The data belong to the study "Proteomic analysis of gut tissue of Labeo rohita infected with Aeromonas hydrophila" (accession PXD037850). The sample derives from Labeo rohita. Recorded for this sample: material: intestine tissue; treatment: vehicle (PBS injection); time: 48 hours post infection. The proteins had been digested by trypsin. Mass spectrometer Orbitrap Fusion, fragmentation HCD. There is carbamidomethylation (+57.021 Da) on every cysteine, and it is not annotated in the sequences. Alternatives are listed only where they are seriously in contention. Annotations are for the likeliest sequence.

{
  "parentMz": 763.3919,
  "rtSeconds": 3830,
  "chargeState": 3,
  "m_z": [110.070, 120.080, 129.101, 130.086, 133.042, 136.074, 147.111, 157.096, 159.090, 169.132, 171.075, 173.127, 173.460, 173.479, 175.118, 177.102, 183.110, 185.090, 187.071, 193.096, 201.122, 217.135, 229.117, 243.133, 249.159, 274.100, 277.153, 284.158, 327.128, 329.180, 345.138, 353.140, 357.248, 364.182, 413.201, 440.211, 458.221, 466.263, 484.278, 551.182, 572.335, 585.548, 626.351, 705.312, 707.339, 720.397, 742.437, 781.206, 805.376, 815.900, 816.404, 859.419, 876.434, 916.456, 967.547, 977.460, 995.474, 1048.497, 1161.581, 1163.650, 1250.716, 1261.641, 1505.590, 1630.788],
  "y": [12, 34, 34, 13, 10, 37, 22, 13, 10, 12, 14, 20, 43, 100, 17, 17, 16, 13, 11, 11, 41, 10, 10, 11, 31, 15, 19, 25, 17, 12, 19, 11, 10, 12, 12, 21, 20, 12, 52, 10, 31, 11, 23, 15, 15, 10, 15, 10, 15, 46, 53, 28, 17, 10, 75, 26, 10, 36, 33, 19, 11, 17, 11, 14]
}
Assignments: imm(H) = 110.070, y1-18 = 129.101, y1-17 = 130.086, imm(Y) = 136.074, y1 = 147.111, a2 = 173.127, b2-18 = 183.110, b2 = 201.122, int SEG = 274.100, int GALS = 329.180, int SEGA = 345.138, int LSPD = 413.201, b5-18 = 440.211, b5 = 458.221, y4 = 466.263, y7 = 805.376, y16^2 = 815.900, y16^2 iso1 = 816.404, y17^2 = 859.419, y9 = 977.460, y10 = 1048.497, y11 = 1161.581, y16 = 1630.788
Proposed sequence: ISEGALSPDGTVLATASHDGYVK (probable)
Mods: none; Calculated mass: 2287.1332 Da; Bonds covered: 10 of 22; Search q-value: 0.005; Measured neutral mass: 2287.154 Da